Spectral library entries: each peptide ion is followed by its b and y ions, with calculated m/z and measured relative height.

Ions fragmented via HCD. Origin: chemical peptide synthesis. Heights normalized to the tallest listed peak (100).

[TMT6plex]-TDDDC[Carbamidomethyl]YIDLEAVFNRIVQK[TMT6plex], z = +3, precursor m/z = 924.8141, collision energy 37
331.218 19 b1
376.276 64 y1
436.798 6 y5²⁺
446.245 43 b2
493.819 5 y6²⁺
504.334 43 y2
561.272 66 b3
567.353 6 y7²⁺
603.403 45 y3
616.887 6 y8²⁺
652.406 47 y9²⁺
676.299 80 b4
716.487 32 y4
716.927 8 y10²⁺
773.469 82 y11²⁺
830.983 13 y12²⁺
836.329 63 b5
872.588 3 y5
887.525 10 y13²⁺
969.057 11 y14²⁺
986.631 7 y6
999.393 70 b6
1028.978 8 b15²⁺
1049.072 25 y15²⁺
1085.520 6 b16²⁺
1106.585 19 y16²⁺
1112.477 30 b7
1133.699 18 y7
1135.054 5 b17²⁺
1164.099 10 y17²⁺
1199.083 7 b18²⁺
1221.612 10 y18²⁺
1227.504 100 b8
1232.768 10 y8
1303.805 19 y9
1340.588 13 b9
1432.847 16 y10
1469.630 21 b10
1540.667 13 b11
1545.931 14 y11
1639.736 6 b12
1660.958 16 y12
1774.042 7 y13

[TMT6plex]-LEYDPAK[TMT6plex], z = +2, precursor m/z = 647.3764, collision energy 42
343.254 22 b1
376.276 32 y1
447.313 5 y2
472.297 31 b2
544.366 100 y3
635.360 8 b3
659.393 6 y4
750.387 64 b4
822.456 5 y5
847.440 1 b5
918.477 2 b6
951.498 5 y6

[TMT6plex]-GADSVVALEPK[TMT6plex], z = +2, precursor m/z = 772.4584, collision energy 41
287.192 15 b1
358.229 12 b2
376.276 21 y1
473.256 70 b3
473.328 100 y2
560.288 47 b4
602.371 7 y3
629.366 1 y10²⁺
659.356 44 b5
715.455 4 y4
758.425 34 b6
786.492 5 y5
829.462 30 b7
885.561 2 y6
942.546 9 b8
1071.588 5 b9

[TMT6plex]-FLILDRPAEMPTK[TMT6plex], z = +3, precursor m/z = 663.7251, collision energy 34
287.692 11 y3²⁺
376.276 22 y1
377.239 33 b1
490.323 33 b2
494.313 78 b6²⁺
574.376 78 y3
579.829 100 y8²⁺
603.407 33 b3
642.879 44 b9²⁺
693.884 11 y10²⁺
705.417 33 y4
708.400 11 b10²⁺
716.491 11 b4
750.426 22 y11²⁺
806.968 33 y12²⁺
831.518 33 b5
1002.549 22 y7

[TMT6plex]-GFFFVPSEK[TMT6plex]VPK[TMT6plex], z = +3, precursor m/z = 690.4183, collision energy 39
287.192 20 b1
376.276 17 y1
434.260 32 b2
465.331 6 y4²⁺
473.328 100 y2
529.852 3 y5²⁺
572.397 10 y3
581.328 59 b3
621.895 26 y7²⁺
728.397 76 b4
744.963 2 y9²⁺
749.429 16 b9²⁺
798.963 5 b10²⁺
818.497 2 y10²⁺
827.465 43 b5
929.655 3 y4
1011.550 2 b7
1140.593 5 b8
1145.729 2 y6
1242.782 17 y7

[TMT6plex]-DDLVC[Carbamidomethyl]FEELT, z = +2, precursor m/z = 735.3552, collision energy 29
120.066 7 y1
233.150 19 y2
345.197 14 b1
573.308 17 b3
672.377 100 b4
832.407 95 b5
979.476 41 b6
1108.518 40 b7
1237.561 76 b8

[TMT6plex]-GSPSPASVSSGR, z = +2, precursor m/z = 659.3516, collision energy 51
175.119 88 y1
232.140 17 y2
287.192 63 b1
319.172 14 y3
374.224 71 b2
406.204 19 y4
424.217 12 y9²⁺
505.273 8 y5
558.308 100 b4
592.305 10 y6
663.342 7 y7
726.398 22 b6
760.395 19 y8
813.430 16 b7
944.480 13 y10

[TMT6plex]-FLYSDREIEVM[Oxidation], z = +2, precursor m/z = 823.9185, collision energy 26
166.053 12 y1
265.122 5 y2
377.239 18 b1
490.323 14 b2
506.277 13 b6²⁺
570.798 8 b7²⁺
691.861 52 b9²⁺
741.396 100 b10²⁺
855.445 45 b5
994.451 9 y8
1157.514 14 y9
1253.673 7 b8
1270.598 18 y10
1382.715 8 b9
1481.784 11 b10

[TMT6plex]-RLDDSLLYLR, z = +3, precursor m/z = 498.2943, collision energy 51
175.119 100 y1
193.639 38 b1²⁺
288.203 16 y2
307.695 66 b3²⁺
365.208 94 b4²⁺
386.271 10 b1
408.724 31 b5²⁺
451.266 55 y3
465.266 7 b6²⁺
499.355 4 b2
564.350 21 y4
614.382 15 b3
677.434 4 y5
729.409 30 b4
764.466 8 y6
816.441 11 b5
879.493 3 y7
929.525 5 b6
994.520 2 y8

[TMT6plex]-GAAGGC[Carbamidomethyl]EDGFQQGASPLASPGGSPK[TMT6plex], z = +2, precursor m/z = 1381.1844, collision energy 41
287.192 20 b1
358.229 27 b2
376.276 23 y1
429.266 19 b3
473.328 100 y2
486.287 12 b4
543.309 10 b5
560.361 15 y3
617.382 10 y4
674.403 10 y5
703.339 13 b6
771.456 65 y6
832.382 8 b7
858.488 24 y7
929.525 6 y8
947.409 42 b8
1004.430 19 b9
1139.662 6 y10
1151.499 8 b10
1279.557 9 b11
1407.616 5 b12

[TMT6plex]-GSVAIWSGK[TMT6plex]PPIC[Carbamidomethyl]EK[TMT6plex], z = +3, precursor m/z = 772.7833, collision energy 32
287.192 4 b1
374.224 7 b2
376.276 14 y1
438.247 4 y5²⁺
473.292 12 b3
486.773 40 y6²⁺
505.318 6 y2
544.329 23 b4
657.413 27 b5
665.349 14 y3
672.906 100 b9²⁺
693.913 9 y8²⁺
721.432 8 b10²⁺
737.429 13 y9²⁺
778.433 4 y4
826.500 7 b12²⁺
830.468 15 y10²⁺
843.493 8 b6
875.486 18 y5
887.010 6 y11²⁺
906.516 3 b13²⁺
922.529 9 y12²⁺
930.525 7 b7
971.037 6 b14²⁺
972.063 6 y13²⁺
972.539 83 y6
987.546 3 b8
1015.579 2 y14²⁺
1344.804 9 b9
1386.818 2 y8
1473.850 2 y9
1659.929 1 y10

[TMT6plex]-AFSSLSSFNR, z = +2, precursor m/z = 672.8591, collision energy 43
175.119 100 y1
289.162 11 y2
301.207 70 b1
436.230 9 y3
448.276 32 b2
523.262 20 y4
535.308 35 b3
610.294 13 y5
622.340 66 b4
723.378 8 y6
735.424 32 b5
810.410 10 y7
822.456 26 b6
897.442 17 y8
909.488 12 b7
1044.511 17 y9